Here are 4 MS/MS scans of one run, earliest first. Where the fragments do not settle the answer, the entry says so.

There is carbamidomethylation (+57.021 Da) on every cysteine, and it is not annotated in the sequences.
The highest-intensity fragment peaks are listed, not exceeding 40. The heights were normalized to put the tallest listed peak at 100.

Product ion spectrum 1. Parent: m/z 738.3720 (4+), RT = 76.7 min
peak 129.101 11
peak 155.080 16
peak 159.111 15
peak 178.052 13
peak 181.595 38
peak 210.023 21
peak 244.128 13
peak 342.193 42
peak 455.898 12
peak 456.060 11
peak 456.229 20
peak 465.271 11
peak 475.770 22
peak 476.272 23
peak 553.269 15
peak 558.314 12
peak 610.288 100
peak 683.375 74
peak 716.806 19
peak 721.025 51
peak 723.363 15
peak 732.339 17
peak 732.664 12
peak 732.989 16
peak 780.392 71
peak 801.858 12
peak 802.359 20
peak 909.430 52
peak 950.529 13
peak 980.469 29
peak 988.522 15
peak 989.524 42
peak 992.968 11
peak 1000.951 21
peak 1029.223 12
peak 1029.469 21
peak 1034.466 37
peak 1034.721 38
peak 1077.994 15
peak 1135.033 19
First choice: GPTGPIGPP[Oxidation]GP[Oxidation]AGQP[Oxidation]GDKGEGGAPGLP[Oxidation]GIAGPR (confidence 10%) or GPTGP[Oxidation]IGPP[Oxidation]GPAGQP[Oxidation]GDKGEGGAPGLP[Oxidation]GIAGPR (confidence 10%) or GPTGPIGP[Oxidation]P[Oxidation]GPAGQP[Oxidation]GDKGEGGAPGLP[Oxidation]GIAGPR (confidence 10%)
These differ only in where the modification sits.
Labelled peaks (best match):
peak 129.101 11 unassigned
peak 155.080 16 b2
peak 159.111 15 unassigned
peak 178.052 13 unassigned
peak 181.595 38 unassigned
peak 210.023 21 unassigned
peak 244.128 13 unassigned
peak 342.193 42 y7(2+)
peak 455.898 12 unassigned
peak 456.060 11 unassigned
peak 456.229 20 unassigned
peak 465.271 11 unassigned
peak 475.770 22 y10(2+)
peak 476.272 23 y10(2+) M+1
peak 553.269 15 unassigned
peak 558.314 12 unassigned
peak 610.288 100 unassigned
peak 683.375 74 y7
peak 716.806 19 unassigned
peak 721.025 51 y24(3+)
peak 723.363 15 unassigned
peak 732.339 17 unassigned
peak 732.664 12 unassigned
peak 732.989 16 unassigned
peak 780.392 71 unassigned
peak 801.858 12 unassigned
peak 802.359 20 unassigned
peak 909.430 52 unassigned
peak 950.529 13 y10
peak 980.469 29 unassigned
peak 988.522 15 unassigned
peak 989.524 42 unassigned
peak 992.968 11 unassigned
peak 1000.951 21 b23(2+)
peak 1029.223 12 unassigned
peak 1029.469 21 unassigned
peak 1034.466 37 unassigned
peak 1034.721 38 unassigned
peak 1077.994 15 b25(2+)
peak 1135.033 19 unassigned

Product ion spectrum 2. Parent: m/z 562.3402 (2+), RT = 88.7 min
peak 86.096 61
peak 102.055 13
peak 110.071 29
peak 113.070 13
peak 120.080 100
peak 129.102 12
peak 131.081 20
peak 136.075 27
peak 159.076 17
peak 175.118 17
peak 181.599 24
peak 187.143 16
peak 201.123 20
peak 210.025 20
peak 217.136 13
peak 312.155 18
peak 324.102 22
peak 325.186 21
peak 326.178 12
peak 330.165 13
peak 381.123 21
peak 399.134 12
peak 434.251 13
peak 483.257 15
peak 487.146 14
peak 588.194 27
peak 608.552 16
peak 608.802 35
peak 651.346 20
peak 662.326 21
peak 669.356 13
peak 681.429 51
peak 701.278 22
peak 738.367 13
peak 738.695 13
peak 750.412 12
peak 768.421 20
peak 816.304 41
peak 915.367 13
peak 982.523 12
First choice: LSEIPLNLPK (confidence 65%)
Labelled peaks:
peak 86.096 61 immonium L/I
peak 102.055 13 immonium E
peak 110.071 29 unassigned
peak 113.070 13 unassigned
peak 120.080 100 unassigned
peak 129.102 12 y1-H2O
peak 131.081 20 unassigned
peak 136.075 27 unassigned
peak 159.076 17 unassigned
peak 175.118 17 unassigned
peak 181.599 24 unassigned
peak 187.143 16 unassigned
peak 201.123 20 b2
peak 210.025 20 unassigned
peak 217.136 13 unassigned
peak 312.155 18 b3-H2O
peak 324.102 22 unassigned
peak 325.186 21 unassigned
peak 326.178 12 unassigned
peak 330.165 13 b3
peak 381.123 21 unassigned
peak 399.134 12 unassigned
peak 434.251 13 unassigned
peak 483.257 15 unassigned
peak 487.146 14 unassigned
peak 588.194 27 unassigned
peak 608.552 16 unassigned
peak 608.802 35 unassigned
peak 651.346 20 unassigned
peak 662.326 21 unassigned
peak 669.356 13 unassigned
peak 681.429 51 y6
peak 701.278 22 unassigned
peak 738.367 13 unassigned
peak 738.695 13 unassigned
peak 750.412 12 b7-NH3
peak 768.421 20 unassigned
peak 816.304 41 unassigned
peak 915.367 13 unassigned
peak 982.523 12 unassigned

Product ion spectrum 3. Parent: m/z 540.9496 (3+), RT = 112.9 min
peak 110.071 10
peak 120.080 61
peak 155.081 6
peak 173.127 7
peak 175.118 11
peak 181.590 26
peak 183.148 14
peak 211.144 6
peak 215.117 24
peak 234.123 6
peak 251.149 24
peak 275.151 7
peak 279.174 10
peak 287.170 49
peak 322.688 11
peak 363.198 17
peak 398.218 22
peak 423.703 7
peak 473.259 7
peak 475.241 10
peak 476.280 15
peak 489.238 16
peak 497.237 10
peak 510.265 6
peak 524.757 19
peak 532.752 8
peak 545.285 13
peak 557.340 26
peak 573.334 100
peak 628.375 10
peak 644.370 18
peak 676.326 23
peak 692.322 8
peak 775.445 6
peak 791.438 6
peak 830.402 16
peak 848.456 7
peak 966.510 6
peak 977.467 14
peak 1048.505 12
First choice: none found

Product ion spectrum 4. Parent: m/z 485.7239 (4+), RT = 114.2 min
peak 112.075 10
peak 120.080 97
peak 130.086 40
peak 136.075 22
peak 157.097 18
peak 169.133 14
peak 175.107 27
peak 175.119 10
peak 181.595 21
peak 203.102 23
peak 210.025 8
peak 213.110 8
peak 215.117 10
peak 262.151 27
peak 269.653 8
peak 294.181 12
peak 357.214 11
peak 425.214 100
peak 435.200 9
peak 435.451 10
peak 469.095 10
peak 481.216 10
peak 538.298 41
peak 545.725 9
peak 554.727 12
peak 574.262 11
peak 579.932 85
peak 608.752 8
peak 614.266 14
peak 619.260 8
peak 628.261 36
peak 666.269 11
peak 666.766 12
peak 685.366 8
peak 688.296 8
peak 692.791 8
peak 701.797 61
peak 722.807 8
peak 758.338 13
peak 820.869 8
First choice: TTPPVLDSDGSFFLYSR + a calcium ion in place of two protons (+37.947 Da) (site open) (confidence 90%)
Protein's organism: Homo sapiens
Labelled peaks:
peak 112.075 10 unassigned
peak 120.080 97 immonium F
peak 130.086 40 unassigned
peak 136.075 22 immonium Y
peak 157.097 18 unassigned
peak 169.133 14 unassigned
peak 175.107 27 a2
peak 175.119 10 y1
peak 181.595 21 unassigned
peak 203.102 23 b2
peak 210.025 8 unassigned
peak 213.110 8 y3(2+)
peak 215.117 10 unassigned
peak 262.151 27 y2
peak 269.653 8 y4(2+)
peak 294.181 12 PPV internal
peak 357.214 11 unassigned
peak 425.214 100 y3
peak 435.200 9 y15(4+)
peak 435.451 10 y15(4+) M+1
peak 469.095 10 unassigned
peak 481.216 10 p-H2O(4+)
peak 538.298 41 y4
peak 545.725 9 unassigned
peak 554.727 12 unassigned
peak 574.262 11 unassigned
peak 579.932 85 unassigned
peak 608.752 8 y10(2+)
peak 614.266 14 unassigned
peak 619.260 8 unassigned
peak 628.261 36 unassigned
peak 666.269 11 y11(2+)
peak 666.766 12 y11(2+) M+1
peak 685.366 8 y5
peak 688.296 8 unassigned
peak 692.791 8 unassigned
peak 701.797 61 unassigned
peak 722.807 8 y12(2+)
peak 758.338 13 unassigned
peak 820.869 8 y14(2+)

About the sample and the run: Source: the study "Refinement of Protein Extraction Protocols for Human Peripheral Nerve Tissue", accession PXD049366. The sample material stems from Homo sapiens. The sample: material: sural nerve tissue, fresh frozen; extract: RIPA buffer then 8 M urea, Bullet Blender; dose: 600 µg tissue. Peptides were generated by digestion with trypsin. Spectra were recorded on Orbitrap Eclipse using HCD fragmentation.